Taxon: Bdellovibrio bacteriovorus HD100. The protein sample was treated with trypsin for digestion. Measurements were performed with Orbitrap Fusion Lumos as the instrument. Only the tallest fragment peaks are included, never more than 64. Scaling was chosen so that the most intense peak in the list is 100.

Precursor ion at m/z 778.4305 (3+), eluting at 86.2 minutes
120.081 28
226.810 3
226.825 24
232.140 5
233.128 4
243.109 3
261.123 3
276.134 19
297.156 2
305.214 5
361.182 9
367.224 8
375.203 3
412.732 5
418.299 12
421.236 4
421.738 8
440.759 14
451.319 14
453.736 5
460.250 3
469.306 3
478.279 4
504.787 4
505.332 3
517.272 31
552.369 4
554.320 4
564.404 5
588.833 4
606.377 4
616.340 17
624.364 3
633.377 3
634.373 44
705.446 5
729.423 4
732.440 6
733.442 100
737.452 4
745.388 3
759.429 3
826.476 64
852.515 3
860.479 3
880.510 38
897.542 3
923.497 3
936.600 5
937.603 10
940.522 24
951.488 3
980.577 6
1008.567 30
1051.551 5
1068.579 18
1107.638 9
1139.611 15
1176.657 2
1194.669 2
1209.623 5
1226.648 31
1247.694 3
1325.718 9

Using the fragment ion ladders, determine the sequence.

At charge 3+, a precursor m/z of 778.4305 gives a neutral mass of 2332.270 Da.

y ions, from the C-terminus, starting at water plus a proton (19.018):
y2 232.140: +213.122 = perhaps G + R, or N + V (order unknown)
y3 361.182: +129.042 = E
y4 460.250: +99.068 = V
y5 517.272: +57.022 = G
y6 616.340: +99.068 = V
y7 729.423: +113.083 = L/I
y8 826.476: +97.053 = P
y9 940.522: +114.046 = N
y10 1068.579: +128.057 = Q
y11 1139.611: +71.032 = A
y12 1226.648: +87.037 = S
y13 1325.718: +99.070 = V
Remainder from the last y ion to MH+: 1007.56 = an unresolved gap

The b-ion series, read from the N-terminus, with a start of 1.007 (one proton):
b1 418.299: +417.292 = L/I with the terminal +304.21
b2 505.332: +87.033 = S
b3 634.373: +129.041 = E
b4 733.442: +99.069 = V
b5 880.510: +147.068 = F
b6 1008.567: +128.057 = Q
b7 1107.638: +99.071 = V
b8 1194.669: +87.031 = S

Result: (+304.21)-LSEVFQVSAQNPLVGVE(213.122 Da), incomplete where a mass is shown. Any L could be I.

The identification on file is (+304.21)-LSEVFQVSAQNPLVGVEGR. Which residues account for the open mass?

213.122 Da is GR, whose residues add up to 213.123.
Whole peptide: calculated 2332.271 Da, measured 2332.270.

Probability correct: 99%
Peak identities:
120.081 → immonium F
232.140 → y2
243.109 → internal-QN
276.134 → internal-FQ
305.214 → cleaved tag
361.182 → y3
375.203 → internal-VFQ
418.299 → b1
460.250 → y4
505.332 → b2
517.272 → y5
606.377 → a3
616.340 → y6
634.373 → b3
705.446 → a4
729.423 → y7
733.442 → b4
826.476 → y8
852.515 → a5
880.510 → b5
923.497 → y9-17
940.522 → y9
980.577 → a6
1008.567 → b6
1051.551 → y10-17
1068.579 → y10
1107.638 → b7
1139.611 → y11
1176.657 → b8-18
1194.669 → b8
1209.623 → y12-17
1226.648 → y12
1247.694 → b9-18
1325.718 → y13